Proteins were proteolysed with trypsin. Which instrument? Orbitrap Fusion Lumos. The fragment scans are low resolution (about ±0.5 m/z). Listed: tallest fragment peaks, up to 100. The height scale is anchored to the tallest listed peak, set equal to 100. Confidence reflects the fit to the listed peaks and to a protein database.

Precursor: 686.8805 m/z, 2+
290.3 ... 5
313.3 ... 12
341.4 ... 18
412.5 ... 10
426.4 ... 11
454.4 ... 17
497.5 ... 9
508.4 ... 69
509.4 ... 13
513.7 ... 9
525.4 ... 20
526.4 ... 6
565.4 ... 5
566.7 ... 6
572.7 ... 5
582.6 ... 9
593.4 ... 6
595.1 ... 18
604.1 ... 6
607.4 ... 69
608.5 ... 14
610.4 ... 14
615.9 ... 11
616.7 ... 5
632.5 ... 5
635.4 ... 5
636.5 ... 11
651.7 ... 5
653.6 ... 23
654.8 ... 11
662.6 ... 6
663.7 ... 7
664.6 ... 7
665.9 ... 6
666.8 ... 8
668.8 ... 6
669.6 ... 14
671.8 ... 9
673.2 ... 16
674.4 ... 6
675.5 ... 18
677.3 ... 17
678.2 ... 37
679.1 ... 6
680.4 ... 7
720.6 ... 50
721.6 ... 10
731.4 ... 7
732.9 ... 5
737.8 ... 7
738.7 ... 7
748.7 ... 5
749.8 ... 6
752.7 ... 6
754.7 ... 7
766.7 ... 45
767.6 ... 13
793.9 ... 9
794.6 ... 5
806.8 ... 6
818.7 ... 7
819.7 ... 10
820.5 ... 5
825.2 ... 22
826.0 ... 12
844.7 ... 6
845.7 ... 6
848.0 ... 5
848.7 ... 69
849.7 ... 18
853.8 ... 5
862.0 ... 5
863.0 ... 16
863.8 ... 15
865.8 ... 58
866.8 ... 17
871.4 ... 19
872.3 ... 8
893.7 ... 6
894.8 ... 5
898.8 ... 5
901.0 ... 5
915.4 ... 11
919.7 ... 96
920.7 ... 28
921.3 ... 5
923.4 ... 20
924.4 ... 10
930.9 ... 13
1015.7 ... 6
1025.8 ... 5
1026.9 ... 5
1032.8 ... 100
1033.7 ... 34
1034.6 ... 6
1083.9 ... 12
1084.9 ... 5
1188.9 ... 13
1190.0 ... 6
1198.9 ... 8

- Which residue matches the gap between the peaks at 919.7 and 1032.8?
  The peaks are 113.1 apart, matching leucine or isoleucine (L/I) with residue mass 113.1.

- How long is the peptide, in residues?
  Number of residues: 12.

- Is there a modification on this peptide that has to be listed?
  Yes; dioxidation on W10.

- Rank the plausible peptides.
  1. ALGVLAQLVW[Dioxidation]DR | 85%

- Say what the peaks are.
  y2+: 290.3
b4+: 341.4
b5+: 454.4
a6+: 497.5
y3+: 508.4
y3+ iso1: 509.4
b6+: 525.4
b6+ iso1: 526.4
y10++: 595.1
y4+: 607.4
y4+ iso1: 608.5
b7-NH3+: 636.5
b7+: 653.6
p-H2O++: 678.2
y5+: 720.6
y5+ iso1: 721.6
b8-H2O+: 748.7
b8+: 766.7
b8+ iso1: 767.6
y6+: 848.7
y6+ iso1: 849.7
b9+: 865.8
b9+ iso1: 866.8
y7+: 919.7
y7+ iso1: 920.7
y8-NH3+: 1015.7
y8+: 1032.8
y8+ iso1: 1033.7
b10+: 1083.9
b10+ iso1: 1084.9
y10+: 1188.9
y10+ iso1: 1190.0
b11+: 1198.9

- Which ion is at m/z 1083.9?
  The peak at m/z 1083.9 is assigned to b10+, which represents the first 10 residues (ALGVLAQLVW), charge 1+.

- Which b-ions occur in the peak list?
  b4, b5, b6, b7, b8, b9, b10 and b11.

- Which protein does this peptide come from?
  Citrate synthase (SELMODRAFT_228235, D8RSK2), residues 432 to 443 (other genes whose proteins hold it: 1).